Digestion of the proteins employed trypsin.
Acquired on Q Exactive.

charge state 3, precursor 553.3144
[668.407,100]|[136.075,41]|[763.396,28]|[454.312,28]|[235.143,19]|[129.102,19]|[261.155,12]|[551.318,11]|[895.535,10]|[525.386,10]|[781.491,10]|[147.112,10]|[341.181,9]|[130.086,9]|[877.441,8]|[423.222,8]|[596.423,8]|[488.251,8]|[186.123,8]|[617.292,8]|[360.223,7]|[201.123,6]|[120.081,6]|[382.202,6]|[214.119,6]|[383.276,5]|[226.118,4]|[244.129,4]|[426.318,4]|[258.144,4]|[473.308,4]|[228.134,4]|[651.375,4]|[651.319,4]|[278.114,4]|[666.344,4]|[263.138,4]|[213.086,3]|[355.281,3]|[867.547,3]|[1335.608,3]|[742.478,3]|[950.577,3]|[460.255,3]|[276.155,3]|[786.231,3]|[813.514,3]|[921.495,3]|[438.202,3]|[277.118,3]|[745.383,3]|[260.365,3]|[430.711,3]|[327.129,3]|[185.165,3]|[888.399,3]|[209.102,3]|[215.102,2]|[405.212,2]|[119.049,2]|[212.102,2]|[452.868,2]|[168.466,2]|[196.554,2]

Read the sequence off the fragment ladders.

The neutral mass is 1656.921 Da for the 3+ precursor at m/z 553.3144.

The y series is read from the C-terminus and starts from water plus a proton (19.018):
y1 147.112: +128.094 = K
y2 276.155: +129.043 = E
y3 423.222: +147.067 = F
y4 551.318: +128.096 = K
y5 666.344: +115.026 = D
y6 763.396: +97.052 = P
y7 877.441: +114.045 = N
Final y -> MH+: 780.49 = a gap, not read here

The b ions, taken from the N-terminus, build up from a proton (1.007):
b ion 383.276: +382.269 = a gap, not read here
b ion 454.312: +71.036 = A
b ion 668.407: +214.095 = a gap (could be D + V, in either order)
b ion 781.491: +113.084 = L/I
b ion 895.535: +114.044 = N

Result: [382.269]A[214.095]LNPDKFEK, incomplete where a mass is shown. Read L as L or I.

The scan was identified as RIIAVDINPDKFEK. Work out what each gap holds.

382.269 Da is RII, whose residues add up to 382.269.
214.095 Da is VD, whose residues add up to 214.095.
Peptide mass: 1656.920 Da (calculated).

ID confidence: firm, 99%
Fragment matches:
imm F 120.081
y(1)-H2O 129.102
y(1)-NH3 130.086
y(1) 147.112
internal-NP 212.102
internal-PD 213.086
internal-VD 215.102
internal-IN 228.134
internal-DK 244.129
y(2)-H2O 258.144
y(2) 276.155
internal-FE 277.118
internal-NPD 327.129
internal-PDK 341.181
a(3) 355.281
y(6)^2 382.202
b(3) 383.276
y(3)-H2O 405.212
y(3) 423.222
a(4) 426.318
y(7)-NH3^2 430.711
b(4) 454.312
internal-PDKF 488.251
y(4) 551.318
internal-PDKFE 617.292
b(6)-NH3 651.375
y(5) 666.344
b(6) 668.407
y(6)-H2O 745.383
y(6) 763.396
b(7) 781.491
y(7) 877.441
b(8) 895.535